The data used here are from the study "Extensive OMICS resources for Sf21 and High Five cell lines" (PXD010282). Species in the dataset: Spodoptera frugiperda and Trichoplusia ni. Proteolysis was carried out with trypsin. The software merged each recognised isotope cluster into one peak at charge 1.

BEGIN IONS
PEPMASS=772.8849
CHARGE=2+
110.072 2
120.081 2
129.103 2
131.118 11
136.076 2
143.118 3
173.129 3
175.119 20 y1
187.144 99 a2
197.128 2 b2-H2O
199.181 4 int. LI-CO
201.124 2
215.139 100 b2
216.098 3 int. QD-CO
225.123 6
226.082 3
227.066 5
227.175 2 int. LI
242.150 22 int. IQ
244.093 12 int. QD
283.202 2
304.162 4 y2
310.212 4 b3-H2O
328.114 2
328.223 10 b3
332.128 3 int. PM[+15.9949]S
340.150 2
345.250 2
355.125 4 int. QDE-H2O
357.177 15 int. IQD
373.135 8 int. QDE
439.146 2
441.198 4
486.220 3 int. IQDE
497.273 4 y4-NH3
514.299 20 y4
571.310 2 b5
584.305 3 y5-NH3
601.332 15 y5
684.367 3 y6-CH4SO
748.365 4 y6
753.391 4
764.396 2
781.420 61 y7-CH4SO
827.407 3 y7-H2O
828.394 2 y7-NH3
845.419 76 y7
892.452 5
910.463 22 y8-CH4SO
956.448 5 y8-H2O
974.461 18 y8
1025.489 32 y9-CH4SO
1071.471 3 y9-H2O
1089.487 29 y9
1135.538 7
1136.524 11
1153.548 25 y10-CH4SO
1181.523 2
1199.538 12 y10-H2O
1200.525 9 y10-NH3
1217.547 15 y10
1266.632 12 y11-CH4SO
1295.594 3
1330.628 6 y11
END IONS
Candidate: TLIQDEPM[+15.9949]SPLER (0.99)
Chemical formula: C65H109N17O24S
Bond coverage: 10 of 12
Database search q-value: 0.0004
Measured neutral mass: 1543.755 Da
Stretches of unproven order: T1-L2, P10-L11